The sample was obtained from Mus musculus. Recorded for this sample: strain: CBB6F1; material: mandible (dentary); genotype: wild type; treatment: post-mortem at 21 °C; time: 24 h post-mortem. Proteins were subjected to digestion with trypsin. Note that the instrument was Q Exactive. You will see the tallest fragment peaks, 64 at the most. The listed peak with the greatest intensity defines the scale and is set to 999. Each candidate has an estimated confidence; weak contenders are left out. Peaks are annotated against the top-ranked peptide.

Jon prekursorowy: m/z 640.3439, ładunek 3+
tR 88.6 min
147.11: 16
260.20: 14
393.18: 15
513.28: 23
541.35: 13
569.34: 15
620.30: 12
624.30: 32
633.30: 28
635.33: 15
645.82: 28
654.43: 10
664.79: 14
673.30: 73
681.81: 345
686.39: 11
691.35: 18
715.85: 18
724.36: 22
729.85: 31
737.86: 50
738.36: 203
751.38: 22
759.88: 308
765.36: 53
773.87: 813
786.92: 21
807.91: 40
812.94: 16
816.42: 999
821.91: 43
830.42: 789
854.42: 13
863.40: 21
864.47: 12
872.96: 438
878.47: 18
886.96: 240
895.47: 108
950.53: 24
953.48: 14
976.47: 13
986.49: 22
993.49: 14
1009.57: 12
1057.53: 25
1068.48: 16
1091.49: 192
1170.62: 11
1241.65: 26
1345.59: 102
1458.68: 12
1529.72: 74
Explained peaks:
- y(1)+ +K, 147.11
- y(2)+ +L, 260.20
- b(4)+, 620.30
- b(7)+ +ENL, 976.47
- b(8)+ +D, 1091.49
- b(9)++ +R, 624.30
- b(10)++ +D, 681.81
- b(11)++ +I, 738.36
- b(12)++ +A, 773.87
- b(13)++ +L, 830.42
- b(14)++ +L, 886.96
- b(10)-NH3+, 1345.59
- b(10)-NH3++, 673.30
- b(11)-NH3+, 1458.68
- b(11)-NH3++, 729.85
- b(12)-NH3+, 1529.72
- b(12)-NH3++, 765.36
- int(RENL), 513.28
Peptide call: YNWRENLDRDIALLK
Reliability: very strong
Not ruled out: nothing close
PTMs: none
Formula: C86H135N25O25
Calculated mass: 1918.0061 Da
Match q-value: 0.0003
Protein: Prothrombin (F2, P19221)
Location: 450-464
Precursor neutral mass: 1918.010 Da
Order taken from the database: Y1-R4, E5-L7